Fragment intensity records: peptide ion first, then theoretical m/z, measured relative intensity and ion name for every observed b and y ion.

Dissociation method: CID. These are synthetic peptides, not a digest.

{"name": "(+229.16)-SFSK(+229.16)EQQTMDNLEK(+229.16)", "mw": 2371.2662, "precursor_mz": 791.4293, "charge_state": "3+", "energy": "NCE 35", "ms2": [[317.202,5.0,"b1+"],[376.276,32.0,"y1+"],[464.271,7.0,"b2+"],[505.318,43.0,"y2+"],[519.305,27.0,"b5++"],[540.284,4.0,"y7++"],[551.303,4.0,"b3+"],[604.313,8.0,"y8++"],[618.402,21.0,"y3+"],[647.364,39.0,"b7++"],[668.342,2.0,"y9++"],[732.445,88.0,"y4+"],[763.408,22.0,"b9++"],[820.921,100.0,"b10++"],[847.472,32.0,"y5+"],[877.943,25.0,"b11++"],[908.561,3.0,"b4+"],[934.485,20.0,"b12++"],[955.009,6.0,"y12++"],[978.513,20.0,"y6+"],[1037.603,6.0,"b5+"],[1079.560,21.0,"y7+"],[1165.662,5.0,"b6+"],[1207.619,6.0,"y8+"],[1293.720,3.0,"b7+"],[1335.678,5.0,"y9+"],[1394.768,1.0,"b8+"],[1464.720,2.0,"y10+"],[1640.835,3.0,"b10+"]]}

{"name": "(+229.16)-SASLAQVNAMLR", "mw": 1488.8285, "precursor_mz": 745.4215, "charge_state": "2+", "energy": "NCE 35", "ms2": [[288.203,4.5,"y2+"],[317.202,34.8,"b1+"],[388.239,33.7,"b2+"],[416.229,2.2,"y7++"],[419.243,4.5,"y3+"],[475.271,62.9,"b3+"],[490.281,21.3,"y4+"],[587.324,20.2,"y11++"],[588.355,79.8,"b4+"],[604.324,23.6,"y5+"],[659.393,67.4,"b5+"],[703.392,33.7,"y6+"],[787.451,96.6,"b6+"],[831.451,50.5,"y7+"],[886.520,50.5,"b7+"],[902.488,100.0,"y8+"],[1000.562,31.5,"b8+"],[1015.572,44.9,"y9+"],[1071.600,34.8,"b9+"],[1102.604,66.3,"y10+"],[1173.641,52.8,"y11+"],[1202.640,33.7,"b10+"],[1315.724,31.5,"b11+"]]}

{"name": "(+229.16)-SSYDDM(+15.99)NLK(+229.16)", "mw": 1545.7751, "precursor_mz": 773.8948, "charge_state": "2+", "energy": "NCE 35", "ms2": [[376.276,20.0,"y1+"],[682.325,100.0,"b4+"],[750.438,60.0,"y4+"],[797.352,100.0,"b5+"],[865.465,40.0,"y5+"]]}

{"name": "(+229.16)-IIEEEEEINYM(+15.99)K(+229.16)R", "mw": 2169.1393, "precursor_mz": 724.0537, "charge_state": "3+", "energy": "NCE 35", "ms2": [[535.305,100.0,"y6++"],[599.826,50.0,"y7++"],[714.424,50.0,"b4+"],[843.466,50.0,"b5+"],[914.453,50.0,"y12++"],[972.509,50.0,"b6+"],[998.521,50.0,"b12++"],[1101.551,50.0,"b7+"]]}

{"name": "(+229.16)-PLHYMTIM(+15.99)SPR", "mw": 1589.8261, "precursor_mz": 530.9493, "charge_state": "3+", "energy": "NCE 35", "ms2": [[175.119,1.5,"y1+"],[272.172,4.4,"y2+"],[289.187,80.9,"b3++"],[310.165,2.9,"y5++"],[359.204,13.2,"y3+"],[360.689,2.9,"y6++"],[370.718,94.1,"b4++"],[426.209,2.9,"y7++"],[436.239,26.5,"b5++"],[440.307,45.6,"b2+"],[486.762,32.3,"b6++"],[506.239,32.3,"y4+"],[507.741,19.1,"y8++"],[543.304,4.4,"b7++"],[576.270,7.4,"y9++"],[577.366,100.0,"b3+"],[616.822,10.3,"b8++"],[619.323,30.9,"y5+"],[660.338,4.4,"b9++"],[708.865,2.9,"b10++"],[720.371,91.2,"y6+"],[740.429,11.8,"b4+"],[851.411,44.1,"y7+"],[871.470,2.9,"b5+"],[972.517,1.5,"b6+"],[1014.475,14.7,"y8+"]]}

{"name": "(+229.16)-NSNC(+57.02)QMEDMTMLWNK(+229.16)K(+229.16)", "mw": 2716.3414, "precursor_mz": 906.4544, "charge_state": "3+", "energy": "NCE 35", "ms2": [[344.213,13.0,"b1+"],[367.270,4.3,"y2++"],[376.276,34.8,"y1+"],[424.292,6.5,"y3++"],[431.245,8.7,"b2+"],[517.332,21.7,"y4++"],[545.288,17.4,"b3+"],[573.874,26.1,"y5++"],[639.394,13.0,"y6++"],[689.918,13.0,"y7++"],[705.319,10.9,"b4+"],[733.534,19.6,"y2+"],[755.438,100.0,"y8++"],[812.951,19.6,"y9++"],[833.377,37.0,"b5+"],[847.577,54.3,"y3+"],[877.473,28.3,"y10++"],[942.993,10.9,"y11++"],[964.418,19.6,"b6+"],[1007.022,6.5,"y12++"],[1033.656,58.7,"y4+"],[1087.038,15.2,"y13++"],[1093.460,23.9,"b7+"],[1144.059,10.9,"y14++"],[1146.740,30.4,"y5+"],[1171.544,32.6,"b15++"],[1187.575,21.7,"y15++"],[1208.487,60.9,"b8+"],[1277.780,13.0,"y6+"],[1339.528,10.9,"b9+"],[1378.828,8.7,"y7+"],[1440.576,6.5,"b10+"],[1509.869,4.3,"y8+"],[1571.616,6.5,"b11+"],[1624.896,2.2,"y9+"],[1684.700,10.9,"b12+"],[1753.938,2.2,"y10+"]]}

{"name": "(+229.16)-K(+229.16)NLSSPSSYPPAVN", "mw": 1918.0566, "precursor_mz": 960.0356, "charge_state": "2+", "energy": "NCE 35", "ms2": [[400.219,1.0,"y4+"],[497.272,38.0,"y5+"],[586.856,2.0,"b7++"],[587.428,4.0,"b1+"],[630.372,9.0,"b8++"],[660.335,3.0,"y6+"],[701.471,2.0,"b2+"],[711.903,33.0,"b9++"],[760.430,20.0,"b10++"],[808.956,4.0,"b11++"],[814.555,4.0,"b3+"],[844.475,51.0,"b12++"],[894.009,88.0,"b13++"],[901.587,6.0,"b4+"],[931.452,5.0,"y9+"],[988.619,15.0,"b5+"],[1018.484,1.0,"y10+"],[1172.704,4.0,"b7+"],[1259.736,10.0,"b8+"],[1422.799,100.0,"b9+"]]}

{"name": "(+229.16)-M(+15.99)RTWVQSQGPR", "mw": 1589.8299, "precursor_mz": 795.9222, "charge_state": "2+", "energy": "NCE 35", "ms2": [[533.307,25.0,"b2+"],[544.284,12.5,"y5+"],[607.823,37.5,"y10++"],[672.342,12.5,"y6+"],[708.866,37.5,"b10++"],[771.411,37.5,"y7+"],[919.502,12.5,"b5+"],[957.490,62.5,"y8+"],[1058.538,100.0,"y9+"],[1416.726,12.5,"b10+"]]}

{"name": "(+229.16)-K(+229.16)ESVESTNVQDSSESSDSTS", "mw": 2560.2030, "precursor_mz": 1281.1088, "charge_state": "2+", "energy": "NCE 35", "ms2": [[583.221,1.0,"y6+"],[587.428,6.0,"b1+"],[712.263,1.0,"y7+"],[716.471,18.0,"b2+"],[780.935,13.0,"b10++"],[799.295,2.0,"y8+"],[803.503,4.0,"b3+"],[838.449,57.0,"b11++"],[881.965,9.0,"b12++"],[886.327,5.0,"y9+"],[902.571,12.0,"b4+"],[925.481,5.0,"b13++"],[990.002,28.0,"b14++"],[1001.354,1.0,"y10+"],[1031.614,29.0,"b5+"],[1033.518,12.0,"b15++"],[1077.034,7.0,"b16++"],[1118.646,9.0,"b6+"],[1129.413,6.0,"y11+"],[1134.548,100.0,"b17++"],[1178.064,11.0,"b18++"],[1219.693,31.0,"b7+"],[1228.481,21.0,"y12+"],[1333.736,20.0,"b8+"],[1432.805,32.0,"b9+"],[1530.604,2.0,"y15+"],[1560.863,19.0,"b10+"],[1659.646,1.0,"y16+"],[1675.890,35.0,"b11+"],[1762.922,4.0,"b12+"],[1849.954,1.0,"b13+"],[1978.997,2.0,"b14+"]]}

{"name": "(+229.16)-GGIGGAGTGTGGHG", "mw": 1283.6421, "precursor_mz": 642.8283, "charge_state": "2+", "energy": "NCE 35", "ms2": [[213.098,13.0,"y2+"],[270.120,5.0,"y3+"],[287.192,2.0,"b1+"],[327.141,9.0,"y4+"],[344.213,4.0,"b2+"],[428.189,7.0,"y5+"],[457.297,15.0,"b3+"],[471.225,5.0,"y12++"],[485.210,13.0,"y6+"],[499.736,4.0,"y13++"],[514.319,8.0,"b4+"],[571.340,16.0,"b5+"],[586.258,8.0,"y7+"],[605.312,100.0,"b13++"],[699.399,12.0,"b7+"],[714.317,3.0,"y9+"],[771.338,5.0,"y10+"],[800.446,22.0,"b8+"],[828.359,10.0,"y11+"],[857.468,13.0,"b9+"],[941.444,4.0,"y12+"],[958.516,23.0,"b10+"],[998.465,3.0,"y13+"],[1015.537,19.0,"b11+"],[1072.558,59.0,"b12+"]]}

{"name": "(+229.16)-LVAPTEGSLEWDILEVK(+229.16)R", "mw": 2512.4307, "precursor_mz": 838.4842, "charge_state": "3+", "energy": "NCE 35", "ms2": [[316.226,2.9,"y3++"],[343.254,37.1,"b1+"],[437.290,8.6,"y5++"],[442.323,37.1,"b2+"],[493.832,42.8,"y6++"],[513.360,48.6,"b3+"],[532.377,2.9,"y2+"],[551.345,100.0,"y7++"],[610.413,5.7,"b4+"],[631.445,20.0,"y3+"],[644.385,42.8,"y8++"],[711.460,11.4,"b5+"],[760.488,17.1,"y4+"],[765.448,14.3,"y10++"],[808.964,37.1,"y11++"],[873.572,20.0,"y5+"],[897.524,8.6,"b7+"],[901.996,20.0,"y13++"],[952.520,28.6,"y14++"],[984.556,40.0,"b8+"],[986.656,20.0,"y6+"],[1001.046,68.6,"y15++"],[1036.565,48.6,"y16++"],[1086.099,51.4,"y17++"],[1097.640,5.7,"b9+"],[1101.683,17.1,"y7+"],[1170.167,45.7,"b17++"],[1226.683,14.3,"b10+"],[1287.762,11.4,"y8+"],[1416.805,8.6,"y9+"],[1527.789,11.4,"b12+"],[1883.000,2.9,"b15+"]]}

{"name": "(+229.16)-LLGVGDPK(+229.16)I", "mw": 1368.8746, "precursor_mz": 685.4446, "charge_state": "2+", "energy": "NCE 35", "ms2": [[343.254,7.0,"b1+"],[429.268,2.0,"y6++"],[456.338,8.0,"b2+"],[457.779,1.0,"y7++"],[489.360,1.0,"y2+"],[513.360,6.0,"b3+"],[514.321,2.0,"y8++"],[586.413,100.0,"y3+"],[612.428,9.0,"b4+"],[619.897,9.0,"b8++"],[669.450,3.0,"b5+"],[758.461,6.0,"y5+"],[784.477,91.0,"b6+"],[857.529,2.0,"y6+"],[914.551,7.0,"y7+"],[1027.635,6.0,"y8+"]]}

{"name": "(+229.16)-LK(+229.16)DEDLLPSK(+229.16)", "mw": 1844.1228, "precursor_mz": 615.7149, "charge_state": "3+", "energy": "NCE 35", "ms2": [[280.684,5.0,"y3++"],[337.226,1.0,"y4++"],[350.760,2.0,"b2++"],[376.276,6.0,"y1+"],[408.273,37.0,"b3++"],[463.308,6.0,"y2+"],[472.794,9.0,"b4++"],[530.308,82.0,"b5++"],[560.361,72.0,"y3+"],[573.316,3.0,"y8++"],[586.850,32.0,"b6++"],[643.392,100.0,"b7++"],[673.445,6.0,"y4+"],[691.918,1.0,"b8++"],[751.945,2.0,"y9++"],[786.529,16.0,"y5+"],[901.556,3.0,"y6+"],[1030.598,6.0,"y7+"],[1172.693,1.0,"b6+"],[1285.777,4.0,"b7+"]]}